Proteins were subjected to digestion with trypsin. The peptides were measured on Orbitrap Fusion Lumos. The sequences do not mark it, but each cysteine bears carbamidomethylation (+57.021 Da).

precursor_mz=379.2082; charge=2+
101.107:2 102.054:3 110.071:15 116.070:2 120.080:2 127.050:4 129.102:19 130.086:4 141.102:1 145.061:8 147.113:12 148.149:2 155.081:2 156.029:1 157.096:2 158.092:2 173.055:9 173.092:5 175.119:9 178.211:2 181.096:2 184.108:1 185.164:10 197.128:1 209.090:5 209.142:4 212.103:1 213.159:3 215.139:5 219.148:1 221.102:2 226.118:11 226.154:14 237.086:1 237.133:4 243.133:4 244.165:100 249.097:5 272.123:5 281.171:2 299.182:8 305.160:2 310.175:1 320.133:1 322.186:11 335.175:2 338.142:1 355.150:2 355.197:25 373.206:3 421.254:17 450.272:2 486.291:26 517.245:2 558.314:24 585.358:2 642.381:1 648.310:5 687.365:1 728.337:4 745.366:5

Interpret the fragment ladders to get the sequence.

Precursor m/z 379.2082, charge 2+, neutral mass 756.402 Da.

y fragments, read from the C-terminus, starting with one water and one proton (19.018):
y1 147.113: +128.095 = K
y2 244.165: +97.052 = P
y3 373.206: +129.041 = E
y4 486.291: +113.085 = L/I
y5 585.358: +99.067 = V
y6 642.381: +57.023 = G
Taking the last y ion from MH+ leaves 115.03 = D

b ions: N-terminus first, starting mass one proton (1.007):
b2 173.055: +172.048 = perhaps D + G (order unknown)
b3 272.123: +99.068 = V

The spectrum matches DGVLEPK, whose calculated mass is 756.402 Da. Telling L from I takes more than these masses.

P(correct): 99%
Interpreted peaks: 244.165 -> y2, 486.291 -> y4, 355.197 -> y3-H2O, 129.102 -> y1-H2O, 226.154 -> y2-H2O, 147.113 -> y1, 185.164 -> VL-CO internal, 173.055 -> b2, 145.061 -> a2, 272.123 -> b3, 215.139 -> LE-CO internal, 130.086 -> y1-NH3, 243.133 -> LE internal, 213.159 -> VL internal, 102.054 -> imm. E, 373.206 -> y3, 585.358 -> y5, 157.096 -> GV internal, 101.107 -> imm. K, 642.381 -> y6